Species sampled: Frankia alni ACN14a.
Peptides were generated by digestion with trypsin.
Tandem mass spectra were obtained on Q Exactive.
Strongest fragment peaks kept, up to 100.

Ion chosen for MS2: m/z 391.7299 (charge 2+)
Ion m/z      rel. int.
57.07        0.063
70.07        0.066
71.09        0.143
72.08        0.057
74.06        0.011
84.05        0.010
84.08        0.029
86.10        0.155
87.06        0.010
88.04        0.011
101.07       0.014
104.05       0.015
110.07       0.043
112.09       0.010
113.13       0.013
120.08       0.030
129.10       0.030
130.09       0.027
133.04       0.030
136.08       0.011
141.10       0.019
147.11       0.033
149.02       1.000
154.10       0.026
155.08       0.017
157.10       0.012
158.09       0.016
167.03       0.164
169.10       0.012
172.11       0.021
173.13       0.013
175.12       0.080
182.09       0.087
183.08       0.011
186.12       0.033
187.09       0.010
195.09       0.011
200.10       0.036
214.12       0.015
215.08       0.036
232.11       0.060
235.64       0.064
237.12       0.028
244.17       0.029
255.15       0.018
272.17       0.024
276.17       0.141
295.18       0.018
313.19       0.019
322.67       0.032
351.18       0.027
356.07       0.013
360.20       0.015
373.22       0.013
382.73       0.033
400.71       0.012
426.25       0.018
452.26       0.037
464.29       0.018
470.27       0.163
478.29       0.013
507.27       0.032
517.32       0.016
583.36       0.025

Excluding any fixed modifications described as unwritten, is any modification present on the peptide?
None.

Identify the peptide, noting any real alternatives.
QAIPTPR
Reliability: 0.99

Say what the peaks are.
imm P 70.07, imm T 74.06, imm Q-NH3 84.05, imm L/I 86.10, a1 101.07, imm R-NH3 112.09, y1-NH3 158.09, a2 172.11, y1 175.12, b2-H2O 182.09, b2-NH3 183.08, b2 200.10, y4^2 235.64, y2-NH3 255.15, y2 272.17, b3-H2O 295.18, b3 313.19, y3 373.22, precursor-H2O^2 382.73, y4-H2O 452.26, y4 470.27, y5 583.36

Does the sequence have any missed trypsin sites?
No missed sites.

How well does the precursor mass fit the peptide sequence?
Theoretical m/z 391.7296; mass error +0.8 ppm.